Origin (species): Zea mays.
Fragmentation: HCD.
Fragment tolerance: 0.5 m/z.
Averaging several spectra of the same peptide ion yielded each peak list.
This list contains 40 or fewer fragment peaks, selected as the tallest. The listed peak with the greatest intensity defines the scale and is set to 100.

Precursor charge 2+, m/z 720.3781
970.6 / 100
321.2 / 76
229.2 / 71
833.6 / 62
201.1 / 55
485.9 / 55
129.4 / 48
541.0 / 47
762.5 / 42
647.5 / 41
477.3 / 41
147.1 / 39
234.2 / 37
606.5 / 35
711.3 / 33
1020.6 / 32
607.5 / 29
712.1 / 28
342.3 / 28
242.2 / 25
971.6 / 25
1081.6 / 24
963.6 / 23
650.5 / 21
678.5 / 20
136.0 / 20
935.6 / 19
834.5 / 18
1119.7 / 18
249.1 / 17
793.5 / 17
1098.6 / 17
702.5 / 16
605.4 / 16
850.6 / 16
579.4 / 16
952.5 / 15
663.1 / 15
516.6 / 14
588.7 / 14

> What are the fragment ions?
m/z 147.1: y1+ +K
m/z 234.2: y2+ +S
m/z 321.2: y3+ +S
m/z 477.3: y5+ +GV
m/z 647.5: y7+ +GI
m/z 762.5: y8+ +D
m/z 833.6: y9+ +A
m/z 970.6: y10+ +H
m/z 485.9: y10++
m/z 1098.6: y11+ +Q
m/z 606.5: y12++ +L
m/z 663.1: y13++ +L
m/z 229.2: b2+ +DL
m/z 342.3: b3+ +L
m/z 678.5: b6+ +QHA
m/z 793.5: b7+ +D
m/z 850.6: b8+ +G
m/z 963.6: b9+ +I
m/z 1020.6: b10+ +G
m/z 1119.7: b11+ +V
m/z 952.5: y10-H2O+
m/z 1081.6: y11-NH3+
m/z 201.1: a2+
m/z 579.4: a5+
m/z 650.5: a6+
m/z 935.6: a9+
m/z 711.3: parent-H2O++
m/z 834.5: y9+ iso1
m/z 971.6: y10+ iso1

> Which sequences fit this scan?
1) DLLQHADGIGVSSK, confident, 99%

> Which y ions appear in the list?
y1, y2, y3, y5, y7, y8, y9, y10, y11, y12 and y13.

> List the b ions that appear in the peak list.
b2, b3, b6, b7, b8, b9, b10 and b11.